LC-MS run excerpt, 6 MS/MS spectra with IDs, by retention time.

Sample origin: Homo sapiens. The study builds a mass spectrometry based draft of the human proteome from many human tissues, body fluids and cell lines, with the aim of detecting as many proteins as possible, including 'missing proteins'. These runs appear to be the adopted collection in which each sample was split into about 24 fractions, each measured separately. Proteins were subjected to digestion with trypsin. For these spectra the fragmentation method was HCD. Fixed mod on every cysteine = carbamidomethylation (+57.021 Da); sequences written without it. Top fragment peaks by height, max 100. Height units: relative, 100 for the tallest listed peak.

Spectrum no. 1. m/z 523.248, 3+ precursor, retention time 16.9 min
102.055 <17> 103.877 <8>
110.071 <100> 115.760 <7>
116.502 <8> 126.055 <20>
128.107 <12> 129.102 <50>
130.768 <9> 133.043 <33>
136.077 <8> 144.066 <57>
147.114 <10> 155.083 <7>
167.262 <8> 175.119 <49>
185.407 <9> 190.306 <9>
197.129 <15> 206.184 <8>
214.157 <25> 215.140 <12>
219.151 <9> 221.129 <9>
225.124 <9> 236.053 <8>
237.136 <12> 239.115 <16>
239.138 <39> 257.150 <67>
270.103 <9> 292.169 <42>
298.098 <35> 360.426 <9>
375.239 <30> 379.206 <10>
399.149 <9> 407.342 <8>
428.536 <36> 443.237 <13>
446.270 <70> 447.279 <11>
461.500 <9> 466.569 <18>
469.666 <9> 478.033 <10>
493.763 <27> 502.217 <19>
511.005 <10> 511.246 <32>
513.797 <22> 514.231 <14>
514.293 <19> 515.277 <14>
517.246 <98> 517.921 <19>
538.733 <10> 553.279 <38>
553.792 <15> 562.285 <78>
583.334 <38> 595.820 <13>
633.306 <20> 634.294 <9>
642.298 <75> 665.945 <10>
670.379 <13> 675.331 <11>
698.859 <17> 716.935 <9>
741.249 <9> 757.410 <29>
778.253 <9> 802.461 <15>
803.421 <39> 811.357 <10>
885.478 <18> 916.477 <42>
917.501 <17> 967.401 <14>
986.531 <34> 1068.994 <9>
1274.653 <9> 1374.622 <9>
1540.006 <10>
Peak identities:
110.071  imm(H)
517.246  p-H2O+++
562.285  y10++
642.298  y11++
446.270  y4
257.150  a2
144.066  a1
175.119  y1
292.169  y5++
553.279  y10-H2O++
583.334  y5
428.536  y11+++
298.098  int. CH
133.043  imm(C(cam))
375.239  y3
757.410  y7
493.763  y9++
633.306  y11-H2O++
698.859  y12++
102.055  imm(E)
239.115  int. HT
967.401  b8-H2O
670.379  y6
443.237  y8++
811.357  b6
379.206  y7++
270.103  int. CH-CO
399.149  int. CHT
First choice: [+42.0106]-ELCHTQSSHASLR
Confidence: confident
Formula: C63H102N22O23S

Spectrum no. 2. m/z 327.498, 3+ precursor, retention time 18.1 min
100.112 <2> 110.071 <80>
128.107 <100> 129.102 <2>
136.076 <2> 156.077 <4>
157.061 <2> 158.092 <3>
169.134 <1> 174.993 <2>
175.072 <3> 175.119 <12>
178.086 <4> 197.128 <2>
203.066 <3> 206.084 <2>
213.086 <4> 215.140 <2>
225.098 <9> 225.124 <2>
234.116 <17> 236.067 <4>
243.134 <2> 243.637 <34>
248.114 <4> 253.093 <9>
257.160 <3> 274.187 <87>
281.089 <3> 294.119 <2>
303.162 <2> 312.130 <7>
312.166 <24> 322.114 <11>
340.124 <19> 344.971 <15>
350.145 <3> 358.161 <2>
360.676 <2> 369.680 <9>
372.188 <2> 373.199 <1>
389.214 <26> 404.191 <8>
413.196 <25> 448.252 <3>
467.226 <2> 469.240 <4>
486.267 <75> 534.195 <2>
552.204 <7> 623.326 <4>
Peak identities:
128.107  a1
274.187  y2
110.071  imm(H)
486.267  y4
243.637  y4++
389.214  y3
413.196  y7++
312.166  y5++
340.124  int. SDH
175.119  y1
322.114  int. SDH-H2O
253.093  int. DH
369.680  y6++
225.098  int. DH-CO
404.191  y7-H2O++
469.240  y4-NH3
623.326  y5
213.086  int. PD
248.114  b4++
203.066  int. SD
158.092  y1-NH3
175.072  int. SD-CO
350.145  int. DHP
257.160  y2-NH3
303.162  y5-H2O++
360.676  y6-H2O++
372.188  y3-NH3
225.124  b2-H2O
215.140  a2
358.161  b3
243.134  b2
First choice: [+42.0106]-LSDHPDVR
Confidence: confident
Formula: C41H65N13O15

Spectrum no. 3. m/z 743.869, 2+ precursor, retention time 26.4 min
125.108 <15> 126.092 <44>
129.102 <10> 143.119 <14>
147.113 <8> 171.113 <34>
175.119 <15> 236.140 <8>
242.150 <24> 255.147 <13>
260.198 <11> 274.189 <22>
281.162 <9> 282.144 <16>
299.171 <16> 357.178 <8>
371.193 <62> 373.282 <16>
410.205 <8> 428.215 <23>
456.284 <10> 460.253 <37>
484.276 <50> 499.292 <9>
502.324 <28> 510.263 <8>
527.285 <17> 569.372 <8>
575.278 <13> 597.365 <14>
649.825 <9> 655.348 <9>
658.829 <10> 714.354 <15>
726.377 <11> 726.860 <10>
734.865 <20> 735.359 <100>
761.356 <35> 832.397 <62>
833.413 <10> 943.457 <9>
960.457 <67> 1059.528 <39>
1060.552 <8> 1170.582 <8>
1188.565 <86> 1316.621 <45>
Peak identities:
735.359  p-NH3++
1188.565  y10
960.457  y8
832.397  y7
1316.621  y11
1059.528  y9
460.253  y4
761.356  y6
171.113  b1
428.215  b3
274.189  y2
734.865  p-H2O++
527.285  b4
282.144  b2-NH3
299.171  b2
175.119  y1
143.119  a1
575.278  y5
726.377  b6
281.162  b2-H2O
655.348  b5
499.292  a4
410.205  b3-H2O
357.178  int. QEV
510.263  b4-NH3
First choice: [+42.0106]-KQEVQAWDGEVR
Confidence: confident
Formula: C64H99N19O22

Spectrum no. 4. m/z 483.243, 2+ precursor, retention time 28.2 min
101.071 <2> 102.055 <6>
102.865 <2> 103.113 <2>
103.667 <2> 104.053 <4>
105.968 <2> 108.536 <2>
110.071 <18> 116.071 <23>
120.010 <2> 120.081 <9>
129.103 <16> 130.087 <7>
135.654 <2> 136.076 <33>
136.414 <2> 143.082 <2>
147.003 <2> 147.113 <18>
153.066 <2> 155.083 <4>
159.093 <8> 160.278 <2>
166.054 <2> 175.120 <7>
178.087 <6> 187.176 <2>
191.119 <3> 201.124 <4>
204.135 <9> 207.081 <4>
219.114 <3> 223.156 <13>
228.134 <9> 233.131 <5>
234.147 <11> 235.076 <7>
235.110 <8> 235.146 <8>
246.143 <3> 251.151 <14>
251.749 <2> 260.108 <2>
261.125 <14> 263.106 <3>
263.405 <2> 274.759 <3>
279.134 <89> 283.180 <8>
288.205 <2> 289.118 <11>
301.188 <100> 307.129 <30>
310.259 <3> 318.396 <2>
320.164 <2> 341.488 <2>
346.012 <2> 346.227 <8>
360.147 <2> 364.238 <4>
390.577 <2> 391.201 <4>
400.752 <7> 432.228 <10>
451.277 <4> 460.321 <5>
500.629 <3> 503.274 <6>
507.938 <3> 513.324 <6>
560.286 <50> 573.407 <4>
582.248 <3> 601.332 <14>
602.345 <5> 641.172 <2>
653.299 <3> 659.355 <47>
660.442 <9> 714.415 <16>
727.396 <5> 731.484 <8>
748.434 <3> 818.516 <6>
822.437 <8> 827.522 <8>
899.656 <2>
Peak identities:
301.188  y3
279.134  a2
560.286  y6
659.355  y7
136.076  imm(Y)
307.129  b2
116.071  a1
147.113  y1
129.103  y1-H2O
289.118  b2-H2O
432.228  y4
204.135  y2
228.134  int. VGA
130.087  y1-NH3
155.083  int. PG
104.053  imm(M)
391.201  int. YVGA
320.164  int. YVG
260.108  int. GAM
First choice: [+42.0106]-TYVGAMPGK
Confidence: confident
Formula: C43H68N10O13S

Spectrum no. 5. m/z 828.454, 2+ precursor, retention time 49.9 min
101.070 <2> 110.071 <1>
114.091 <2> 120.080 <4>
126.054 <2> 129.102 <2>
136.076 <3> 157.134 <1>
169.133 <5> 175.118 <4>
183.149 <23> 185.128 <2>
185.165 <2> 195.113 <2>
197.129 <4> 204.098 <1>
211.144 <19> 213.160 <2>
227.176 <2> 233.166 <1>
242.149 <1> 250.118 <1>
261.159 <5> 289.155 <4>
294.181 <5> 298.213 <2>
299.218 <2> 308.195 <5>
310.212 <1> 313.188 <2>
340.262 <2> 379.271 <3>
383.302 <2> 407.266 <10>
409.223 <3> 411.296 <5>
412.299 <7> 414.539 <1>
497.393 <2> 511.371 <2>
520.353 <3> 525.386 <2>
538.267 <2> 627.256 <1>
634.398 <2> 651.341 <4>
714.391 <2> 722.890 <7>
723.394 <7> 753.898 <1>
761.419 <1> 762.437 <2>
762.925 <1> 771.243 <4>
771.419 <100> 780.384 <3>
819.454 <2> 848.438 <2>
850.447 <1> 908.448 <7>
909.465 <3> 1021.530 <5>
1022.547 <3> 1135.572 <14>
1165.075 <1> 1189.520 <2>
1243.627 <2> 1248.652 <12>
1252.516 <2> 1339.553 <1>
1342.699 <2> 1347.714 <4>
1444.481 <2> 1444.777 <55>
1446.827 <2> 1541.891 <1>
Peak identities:
771.419  y13++
1444.777  y12
183.149  a2
211.144  b2
1135.572  y9
1248.652  y10
407.266  b4
908.448  y7
723.394  y12++ isotope
722.890  y12++
308.195  b3
294.181  int. PPV
1021.530  y8
169.133  int. PV-CO
1347.714  y11
175.118  y1
197.129  int. PV
651.341  y5
780.384  y6
379.271  a4
409.223  y3
136.076  imm(Y)
520.353  b5
195.113  int. PP
213.160  int. VL
819.454  p-NH3++
634.398  b6
185.165  int. VL-CO
101.070  imm(Q)
538.267  y4
714.391  y12-NH3++
310.212  int. PVL
242.149  int. LQ
First choice: LPPVLNLQELEAYR picked at isotope +1
Confidence: fairly confident
Formula: C76H123N19O22

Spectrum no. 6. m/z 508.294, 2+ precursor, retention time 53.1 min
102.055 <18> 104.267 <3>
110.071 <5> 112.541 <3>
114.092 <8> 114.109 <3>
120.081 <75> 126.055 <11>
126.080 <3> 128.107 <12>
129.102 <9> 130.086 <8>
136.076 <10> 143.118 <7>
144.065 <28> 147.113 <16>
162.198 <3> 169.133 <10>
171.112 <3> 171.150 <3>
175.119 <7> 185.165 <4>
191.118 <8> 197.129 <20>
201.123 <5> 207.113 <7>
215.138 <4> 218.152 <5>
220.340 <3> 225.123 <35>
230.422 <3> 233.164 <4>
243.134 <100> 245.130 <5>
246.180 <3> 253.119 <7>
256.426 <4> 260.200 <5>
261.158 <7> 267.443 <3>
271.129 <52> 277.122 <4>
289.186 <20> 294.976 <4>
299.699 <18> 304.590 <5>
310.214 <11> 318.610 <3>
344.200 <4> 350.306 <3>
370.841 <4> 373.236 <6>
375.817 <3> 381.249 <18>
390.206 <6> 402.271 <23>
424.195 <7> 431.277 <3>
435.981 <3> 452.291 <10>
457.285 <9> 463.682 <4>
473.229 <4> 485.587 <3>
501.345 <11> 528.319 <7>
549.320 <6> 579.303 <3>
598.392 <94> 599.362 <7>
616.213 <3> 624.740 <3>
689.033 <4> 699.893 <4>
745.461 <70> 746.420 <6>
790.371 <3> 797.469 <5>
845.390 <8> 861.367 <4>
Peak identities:
243.134  a2
598.392  y6
120.081  imm(F)
745.461  y7
271.129  b2
144.065  a1
402.271  y4
289.186  y3
197.129  int. PV
381.249  int. PVLA
299.699  y6++
102.055  imm(E)
147.113  y1
310.214  int. PVL
501.345  y5
169.133  int. PV-CO
129.102  y1-H2O
130.086  y1-NH3
253.119  b2-H2O
390.206  a3
373.236  y7++
245.130  int. FP
201.123  y2-NH3
218.152  y2
344.200  int. VFP
First choice: [+42.0106]-EVFPVLAAK
Confidence: confident
Formula: C49H78N10O13